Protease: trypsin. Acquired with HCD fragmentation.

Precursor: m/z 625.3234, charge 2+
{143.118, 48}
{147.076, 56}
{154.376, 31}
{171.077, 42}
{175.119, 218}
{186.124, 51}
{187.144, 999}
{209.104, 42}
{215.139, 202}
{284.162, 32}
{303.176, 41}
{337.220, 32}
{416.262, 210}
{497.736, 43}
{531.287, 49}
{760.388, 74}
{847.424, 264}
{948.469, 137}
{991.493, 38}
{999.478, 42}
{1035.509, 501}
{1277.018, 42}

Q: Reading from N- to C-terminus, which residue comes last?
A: R = arginine.

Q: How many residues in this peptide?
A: A total of 12 residues.

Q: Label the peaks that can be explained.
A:
ion	m/z
y1	175.119
y3	303.176
y4	416.262
y5	531.287
y7	760.388
y8	847.424
y9	948.469
y10	1035.509
b2	215.139
b3-H2O	284.162
a2	187.144

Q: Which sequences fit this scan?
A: TLSTSTQDLGAR
Estimated confidence: near certain, 99%